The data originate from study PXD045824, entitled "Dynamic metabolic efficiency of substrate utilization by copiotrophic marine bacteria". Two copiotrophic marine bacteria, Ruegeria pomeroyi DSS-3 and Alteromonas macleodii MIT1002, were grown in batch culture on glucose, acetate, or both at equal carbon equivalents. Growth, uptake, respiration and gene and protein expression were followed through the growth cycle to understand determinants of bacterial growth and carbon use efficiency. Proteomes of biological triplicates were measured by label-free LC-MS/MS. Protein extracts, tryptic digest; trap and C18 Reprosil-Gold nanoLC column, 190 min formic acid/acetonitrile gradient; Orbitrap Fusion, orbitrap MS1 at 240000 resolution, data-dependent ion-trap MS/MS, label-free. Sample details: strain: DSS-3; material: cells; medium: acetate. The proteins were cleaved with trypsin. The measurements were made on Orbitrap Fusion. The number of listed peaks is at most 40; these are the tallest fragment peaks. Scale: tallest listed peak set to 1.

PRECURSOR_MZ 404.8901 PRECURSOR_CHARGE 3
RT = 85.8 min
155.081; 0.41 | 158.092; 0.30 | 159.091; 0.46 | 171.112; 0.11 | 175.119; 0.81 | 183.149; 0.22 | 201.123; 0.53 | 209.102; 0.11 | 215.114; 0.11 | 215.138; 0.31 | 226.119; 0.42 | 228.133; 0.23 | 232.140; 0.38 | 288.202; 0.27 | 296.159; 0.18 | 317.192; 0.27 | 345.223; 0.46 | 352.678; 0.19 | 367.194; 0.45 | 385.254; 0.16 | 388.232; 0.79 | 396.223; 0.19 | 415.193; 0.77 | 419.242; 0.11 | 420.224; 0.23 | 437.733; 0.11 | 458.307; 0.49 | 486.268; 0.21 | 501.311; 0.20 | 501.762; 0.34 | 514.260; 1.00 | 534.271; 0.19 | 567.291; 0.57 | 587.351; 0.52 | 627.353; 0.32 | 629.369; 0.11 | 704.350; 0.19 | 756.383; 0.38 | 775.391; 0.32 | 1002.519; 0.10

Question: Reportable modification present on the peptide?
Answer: The answer is no.

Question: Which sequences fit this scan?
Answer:
1) LPGAVAHFSWK (confidence 99%)

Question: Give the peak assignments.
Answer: 159.09 (immonium W), 183.15 (a2), 226.12 (int(PGA)), 228.13 (int(GAV)), 352.68 (y5^2), 367.19 (y10^3), 396.22 (int(PGAVA)), 420.22 (y3), 437.73 (y7^2), 501.76 (y9^2), 567.29 (y4), 704.35 (y5), 775.39 (y6), 1002.52 (y9)
Likely interfering peptide: EIAAMAGAIAAAR [z=3] - 175.12 (y1), 317.19 (y3), 388.23 (y4), 501.31 (y5), 629.37 (y7)